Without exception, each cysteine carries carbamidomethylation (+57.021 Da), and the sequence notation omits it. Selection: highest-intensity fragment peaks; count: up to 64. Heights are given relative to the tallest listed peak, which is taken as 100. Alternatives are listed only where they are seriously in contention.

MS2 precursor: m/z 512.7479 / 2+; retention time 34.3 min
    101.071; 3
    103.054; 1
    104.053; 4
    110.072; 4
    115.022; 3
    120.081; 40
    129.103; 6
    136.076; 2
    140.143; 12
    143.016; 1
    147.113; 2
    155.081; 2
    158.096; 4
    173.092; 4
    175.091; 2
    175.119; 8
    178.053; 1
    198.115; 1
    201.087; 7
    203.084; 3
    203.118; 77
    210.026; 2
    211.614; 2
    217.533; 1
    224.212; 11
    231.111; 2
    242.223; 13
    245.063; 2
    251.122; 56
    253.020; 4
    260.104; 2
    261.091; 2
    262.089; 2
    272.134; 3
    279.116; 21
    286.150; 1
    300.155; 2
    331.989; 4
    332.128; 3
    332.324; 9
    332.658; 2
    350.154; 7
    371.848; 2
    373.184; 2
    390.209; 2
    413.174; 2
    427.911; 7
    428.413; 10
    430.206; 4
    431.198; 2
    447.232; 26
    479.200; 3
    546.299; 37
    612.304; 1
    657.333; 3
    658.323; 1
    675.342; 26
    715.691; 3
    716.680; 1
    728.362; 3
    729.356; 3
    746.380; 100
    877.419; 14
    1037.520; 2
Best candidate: FMAEVGTNR
Estimated confidence: confident
Lower-ranked matches: nothing close
Modifications: none
Elemental formula: C43H69N13O14S
Calculated mass: 1023.4808 Da
Precursor error: +0.5 ppm
Source protein: Signal transducer and activator of transcription 6 (STAT6, P42226)
Protein positions: 459-467
Taxon: Homo sapiens
Precursor neutral mass: 1023.481 Da
Order not shown by the fragments: T7-N8
Fragment matches:
mz,ion
175.119,y1
390.209,y3
447.232,y4
546.299,y5
675.342,y6
746.380,y7
877.419,y8
279.116,b2
350.154,b3
479.200,b4
272.134,y2-NH3
373.184,y3-NH3
430.206,y4-NH3
657.333,y6-H2O
728.362,y7-H2O
729.356,y7-NH3
251.122,a2
173.092,int. AE-CO
175.091,int. MA-CO
201.087,int. AE
203.084,int. MA
300.155,int. AEV
332.128,int. MAE
431.198,int. MAEV
104.053,Imm-M
120.081,Imm-F

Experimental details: Enzymatic digestion was performed using trypsin. Spectra from Q Exactive, fragmentation method HCD.